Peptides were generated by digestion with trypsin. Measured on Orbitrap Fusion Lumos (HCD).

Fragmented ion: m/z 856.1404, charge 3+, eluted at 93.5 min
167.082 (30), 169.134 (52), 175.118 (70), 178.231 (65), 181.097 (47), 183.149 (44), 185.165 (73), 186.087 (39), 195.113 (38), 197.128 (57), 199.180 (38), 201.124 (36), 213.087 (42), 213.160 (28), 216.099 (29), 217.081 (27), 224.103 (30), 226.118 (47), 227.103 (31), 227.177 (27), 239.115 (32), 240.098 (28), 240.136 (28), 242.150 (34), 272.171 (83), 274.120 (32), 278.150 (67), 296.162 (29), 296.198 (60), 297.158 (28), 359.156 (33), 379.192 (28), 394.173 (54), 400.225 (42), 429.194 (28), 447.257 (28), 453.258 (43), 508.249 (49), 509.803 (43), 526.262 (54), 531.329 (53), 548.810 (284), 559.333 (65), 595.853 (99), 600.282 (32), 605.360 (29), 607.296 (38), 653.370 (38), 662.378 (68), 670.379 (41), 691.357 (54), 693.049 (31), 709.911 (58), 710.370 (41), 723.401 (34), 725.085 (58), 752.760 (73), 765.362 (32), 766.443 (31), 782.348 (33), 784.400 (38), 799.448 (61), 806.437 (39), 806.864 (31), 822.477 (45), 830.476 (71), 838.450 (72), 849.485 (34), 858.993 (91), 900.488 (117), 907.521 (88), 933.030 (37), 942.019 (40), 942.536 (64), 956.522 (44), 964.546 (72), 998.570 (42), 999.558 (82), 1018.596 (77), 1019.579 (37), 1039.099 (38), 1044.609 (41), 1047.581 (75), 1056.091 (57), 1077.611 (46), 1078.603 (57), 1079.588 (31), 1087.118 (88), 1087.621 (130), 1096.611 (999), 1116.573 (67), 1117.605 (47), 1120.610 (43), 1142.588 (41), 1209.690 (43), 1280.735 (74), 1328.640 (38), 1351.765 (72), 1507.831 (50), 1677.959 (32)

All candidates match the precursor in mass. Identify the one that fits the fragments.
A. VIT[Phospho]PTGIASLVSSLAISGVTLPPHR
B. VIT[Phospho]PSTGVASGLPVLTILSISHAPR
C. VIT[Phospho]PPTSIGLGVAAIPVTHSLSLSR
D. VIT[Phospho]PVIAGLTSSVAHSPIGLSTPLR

C.

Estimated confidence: very strong, 98%
Peak identities: 169.134 = internal PV-CO; 175.118 = y1; 185.165 = a2; 195.113 = internal PP; 197.128 = internal PV; 201.124 = internal SI; 213.160 = b2; 239.115 = internal TH; 242.150 = internal VAA; 278.150 = internal PPT-H2O; 296.162 = internal PPT; 296.198 = b3-H3PO4; 394.173 = b3; 400.225 = y7^2+; 548.810 = y10^2+; 662.378 = y6; 725.085 = y22^3+; 799.448 = y7; 830.476 = y17-H2O^2+; 900.488 = y8; 999.558 = y9; 1018.596 = b11-H3PO4; 1078.603 = y10-H2O; 1079.588 = y10-NH3; 1087.118 = y22^2+; 1087.621 = y22^2+ 13C; 1096.611 = y10; 1116.573 = b11; 1209.690 = y11; 1280.735 = y12; 1351.765 = y13; 1677.959 = y17